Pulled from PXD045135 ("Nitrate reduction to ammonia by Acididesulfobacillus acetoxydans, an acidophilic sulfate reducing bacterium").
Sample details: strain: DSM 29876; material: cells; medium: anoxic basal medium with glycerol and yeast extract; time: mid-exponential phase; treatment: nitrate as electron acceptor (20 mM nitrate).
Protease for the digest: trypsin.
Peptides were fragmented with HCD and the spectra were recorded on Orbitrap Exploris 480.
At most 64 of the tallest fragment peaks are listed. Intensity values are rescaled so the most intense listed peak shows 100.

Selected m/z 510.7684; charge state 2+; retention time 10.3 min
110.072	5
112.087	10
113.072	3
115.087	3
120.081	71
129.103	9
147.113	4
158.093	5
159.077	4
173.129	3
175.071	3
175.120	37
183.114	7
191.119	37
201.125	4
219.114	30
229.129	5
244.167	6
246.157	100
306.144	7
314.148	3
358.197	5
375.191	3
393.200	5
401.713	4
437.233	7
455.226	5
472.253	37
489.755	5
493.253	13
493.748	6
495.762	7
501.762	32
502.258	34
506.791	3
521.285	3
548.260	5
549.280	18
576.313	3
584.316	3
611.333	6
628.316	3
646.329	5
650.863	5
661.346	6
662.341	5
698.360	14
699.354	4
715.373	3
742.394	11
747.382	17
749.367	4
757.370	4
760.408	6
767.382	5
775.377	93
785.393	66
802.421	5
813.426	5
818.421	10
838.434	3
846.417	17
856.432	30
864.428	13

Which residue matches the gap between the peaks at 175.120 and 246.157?
Gap 71.037: alanine (A), residue mass 71.037.

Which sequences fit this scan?
FASSRPEAR
ID confidence: 99%
Lower-ranked matches: -

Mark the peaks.
246.157 → y2
775.377 → b7
120.081 → imm(F)
785.393 → y7-NH3
472.253 → y4
175.120 → y1
191.119 → a2
502.258 → parent-NH3(2+)
501.762 → parent-H2O(2+)
856.432 → y8-NH3
219.114 → b2
549.280 → b5
846.417 → b8
747.382 → a7
698.360 → y6-NH3
818.421 → a8
112.087 → imm(R-NH3)
437.233 → y8(2+)
306.144 → b3
611.333 → y5-NH3
802.421 → y7
358.197 → y6(2+)
158.093 → y1-NH3
393.200 → y7-NH3(2+)
455.226 → y4-NH3
646.329 → b6
229.129 → y2-NH3
159.077 → internal AS
401.713 → y7(2+)
757.370 → b7-H2O
175.071 → internal SS
521.285 → a5

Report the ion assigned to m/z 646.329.
At m/z 646.329 the ion is b6, which denotes the first 6 residues (FASSRP), charge 1+.

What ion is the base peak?
The ion y2 gives the peak at m/z 246.157; it corresponds to the last 2 residues (AR), charge 1+.

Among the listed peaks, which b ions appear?
b2, b3, b5, b6, b7 and b8.

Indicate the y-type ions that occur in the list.
y1, y2, y4, y6, y7 and y8.